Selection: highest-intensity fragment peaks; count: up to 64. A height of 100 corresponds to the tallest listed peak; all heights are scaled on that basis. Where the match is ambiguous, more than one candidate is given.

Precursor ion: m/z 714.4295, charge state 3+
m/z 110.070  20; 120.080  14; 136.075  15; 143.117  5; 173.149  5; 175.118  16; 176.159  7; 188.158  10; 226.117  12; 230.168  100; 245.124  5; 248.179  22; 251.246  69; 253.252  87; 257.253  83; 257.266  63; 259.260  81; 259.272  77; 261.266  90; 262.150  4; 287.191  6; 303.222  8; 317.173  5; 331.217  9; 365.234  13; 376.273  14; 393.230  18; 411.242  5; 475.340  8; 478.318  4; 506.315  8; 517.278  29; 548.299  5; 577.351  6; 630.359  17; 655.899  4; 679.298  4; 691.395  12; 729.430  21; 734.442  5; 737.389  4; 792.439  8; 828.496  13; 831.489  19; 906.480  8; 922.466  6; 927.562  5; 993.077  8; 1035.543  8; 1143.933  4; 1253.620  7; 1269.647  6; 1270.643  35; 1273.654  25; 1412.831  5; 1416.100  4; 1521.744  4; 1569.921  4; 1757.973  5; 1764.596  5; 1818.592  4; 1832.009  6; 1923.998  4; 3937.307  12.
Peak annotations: 230.168 tag ion; 517.278 b3; 729.430 b5; 831.489 y5; 630.359 b4; 376.273 y1; 828.496 b6; 331.217 b1; 303.222 a1; 475.340 y2; 734.442 y4; 927.562 b7; 655.899 b11(2+)
Ranked matches: {"[TMT6plex]-TADIVVVGIGRPQMVK[TMT6plex]": "highly likely, 90%"}
Molecular formula: C90[13C]8H171N23[15N]2O25S; Calculated mass: 2140.2808 Da; Error: -6.6 ppm; Matched intensity: 21%; Bonds covered: 10 of 15; Order taken from the database: A2-D3, G8-R11, Q13-M14

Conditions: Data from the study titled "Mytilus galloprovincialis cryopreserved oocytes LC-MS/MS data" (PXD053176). Species: Mytilus galloprovincialis. The sample: material: oocytes; multiplexed conditions: seawater control, DMSO 1.5 M, ethylene glycol 1.5 M, each cryoprotectant with flash freezing or monitored slow freezing; fraction: 7. Protease used: trypsin. Data were collected on LTQ Orbitrap Elite.